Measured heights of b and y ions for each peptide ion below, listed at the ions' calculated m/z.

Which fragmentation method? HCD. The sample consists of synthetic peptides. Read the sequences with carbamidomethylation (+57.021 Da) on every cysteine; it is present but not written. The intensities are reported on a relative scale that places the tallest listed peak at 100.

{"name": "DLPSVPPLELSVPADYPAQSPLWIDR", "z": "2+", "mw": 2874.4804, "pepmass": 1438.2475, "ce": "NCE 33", "peak_list": [[1628.807,100,"y14"],[1182.615,69,"y21++"],[1182.627,69,"y10"],[175.119,58,"y1"],[1345.690,56,"y11"],[229.118,33,"b2"],[886.478,26,"y7"],[799.446,22,"y6"],[326.171,18,"b3"],[1814.907,16,"y16"],[413.203,11,"b4"],[403.230,10,"y3"],[290.146,9,"y2"]]}

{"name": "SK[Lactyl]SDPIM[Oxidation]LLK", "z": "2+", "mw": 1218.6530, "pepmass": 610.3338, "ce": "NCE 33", "peak_list": [[932.512,100,"y8"],[730.453,88,"y6"],[288.155,79,"b2"],[375.187,24,"b3"],[845.480,23,"y7"],[537.281,20,"b9++"],[520.316,17,"y4"],[147.113,16,"y1"],[373.281,12,"y3"],[260.197,11,"y2"],[490.214,6,"b4"],[566.818,5,"y9++"],[700.351,4,"b6"],[847.387,3,"b7"],[633.400,3,"y5"],[424.197,3,"b7++"],[960.471,2,"b8"],[365.730,2,"y6++"],[587.267,1,"b5"],[350.679,1,"b6++"]]}

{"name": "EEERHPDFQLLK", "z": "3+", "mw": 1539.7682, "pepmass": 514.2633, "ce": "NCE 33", "peak_list": [[584.755,100,"b9++"],[147.113,69,"y1"],[681.295,42,"b5"],[430.747,37,"y7++"],[544.236,31,"b4"],[520.725,31,"b8++"],[763.435,25,"y6"],[447.191,22,"b7++"],[641.297,16,"b10++"],[648.408,13,"y5"],[260.197,13,"y2"],[860.488,11,"y7"],[1040.443,8,"b8"],[706.370,8,"y11++"],[1168.502,7,"b9"],[641.849,6,"y10++"],[893.375,6,"b7"],[373.281,5,"y3"],[259.092,4,"b2"],[341.151,4,"b5++"],[187.144,2,"y3++"],[1281.586,2,"b10"],[697.839,2,"b11++"],[499.277,1,"y8++"],[501.340,1,"y4"]]}

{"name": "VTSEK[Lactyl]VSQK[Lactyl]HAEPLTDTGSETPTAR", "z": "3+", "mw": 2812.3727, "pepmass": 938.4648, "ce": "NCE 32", "peak_list": [[1345.659,100,"y13"],[417.198,85,"b4"],[1135.523,73,"y11"],[818.400,60,"y8"],[201.123,58,"b2"],[1099.040,57,"y20++"],[673.333,48,"y13++"],[1049.506,47,"y19++"],[1474.702,47,"y14"],[617.314,43,"b5"],[1468.728,43,"b12"],[919.448,40,"y9"],[175.119,39,"y1"],[1545.739,30,"y15"],[545.304,29,"y5"],[1034.475,27,"y10"],[761.379,27,"y7"],[444.257,23,"y4"],[716.383,22,"b6"],[568.265,21,"y11++"],[941.961,19,"y17++"],[674.347,19,"y6"],[1199.098,16,"y21++"],[841.903,9,"y16++"],[1263.620,7,"y22++"],[1248.607,6,"y12"],[931.473,4,"b8"],[803.415,4,"b7"],[409.704,4,"y8++"],[1678.865,4,"b14"],[1307.136,4,"y23++"],[288.155,3,"b3"],[1339.685,3,"b11"],[1131.589,3,"b9"],[1682.798,2,"y16"]]}

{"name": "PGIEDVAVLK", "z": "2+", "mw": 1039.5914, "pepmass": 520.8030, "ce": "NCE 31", "peak_list": [[155.081,100,"b2"],[147.113,84,"y1"],[943.546,83,"y9"],[773.440,52,"y7"],[260.197,40,"y2"],[682.341,36,"b7"],[886.524,30,"y8"],[268.166,28,"b3"],[512.235,28,"b5"],[529.371,26,"y5"],[644.398,24,"y6"],[781.409,23,"b8"],[397.208,22,"b4"],[359.265,17,"y3"],[430.302,12,"y4"],[611.304,11,"b6"],[894.493,7,"b9"],[443.766,2,"y8++"]]}